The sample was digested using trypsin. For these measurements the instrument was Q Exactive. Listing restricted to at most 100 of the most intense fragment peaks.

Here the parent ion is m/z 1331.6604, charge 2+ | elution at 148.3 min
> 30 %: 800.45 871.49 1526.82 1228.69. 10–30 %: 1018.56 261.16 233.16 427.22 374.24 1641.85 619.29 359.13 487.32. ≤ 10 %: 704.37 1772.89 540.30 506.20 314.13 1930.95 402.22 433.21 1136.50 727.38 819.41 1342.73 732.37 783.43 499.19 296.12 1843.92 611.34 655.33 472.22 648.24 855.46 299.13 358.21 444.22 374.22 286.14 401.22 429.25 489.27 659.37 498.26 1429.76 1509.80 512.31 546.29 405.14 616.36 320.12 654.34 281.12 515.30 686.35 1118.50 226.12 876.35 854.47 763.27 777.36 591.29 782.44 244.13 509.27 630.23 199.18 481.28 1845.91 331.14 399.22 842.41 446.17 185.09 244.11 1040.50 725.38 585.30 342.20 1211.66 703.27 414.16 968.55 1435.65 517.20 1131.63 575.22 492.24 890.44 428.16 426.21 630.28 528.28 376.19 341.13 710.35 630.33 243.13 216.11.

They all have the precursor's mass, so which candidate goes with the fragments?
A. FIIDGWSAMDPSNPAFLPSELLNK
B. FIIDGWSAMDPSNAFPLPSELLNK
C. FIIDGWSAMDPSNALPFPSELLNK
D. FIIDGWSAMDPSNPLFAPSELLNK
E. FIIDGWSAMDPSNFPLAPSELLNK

It is D, FIIDGWSAMDPSNPLFAPSELLNK. Matched b and y ions per candidate: 20 for A, 19 for B, 19 for C, 22 for D and 20 for E.

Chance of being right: 99%
Peak labels: 800.45 is y7 | 871.49 is y8 | 1526.82 is y14 | 1228.69 is y11 | 1018.56 is y9 | 261.16 is b2 | 233.16 is a2 | 427.22 is int. PSEL | 374.24 is b3 | 1641.85 is y15 | 359.13 is int. DGW | 487.32 is y4 | 704.37 is a6 | 1772.89 is y16 | 540.30 is int. PSELL | 314.13 is int. PSE | 1930.95 is y18 | 1136.50 is b10 | 819.41 is b7 | 1342.73 is y12 | 732.37 is b6 | 783.43 is y7-NH3 | 296.12 is int. PSE-H2O | 1843.92 is y17 | 472.22 is int. IDGW | 299.13 is int. PSN | 358.21 is int. PLF | 286.14 is int. IDG | 429.25 is int. PLFA | 489.27 is b4 | 1429.76 is y13 | 1509.80 is y14-NH3 | 546.29 is b5 | 405.14 is int. SAMD | 616.36 is y5 | 654.34 is int. PSELLN | 281.12 is int. PSN-H2O | 1118.50 is b10-H2O | 854.47 is y8-NH3 | 782.44 is y7-H2O | 244.13 is y2-NH3 | 509.27 is int. PSNPL | 331.14 is int. GWS | 399.22 is int. IIDG | 446.17 is int. DGWS | 185.09 is int. PS | 244.11 is int. GW | 342.20 is int. IID | 1211.66 is y11-NH3 | 414.16 is int. DPSN | 1131.63 is y10 | 890.44 is b8 | 528.28 is b5-H2O | 243.13 is int. EL | 216.11 is int. GW-CO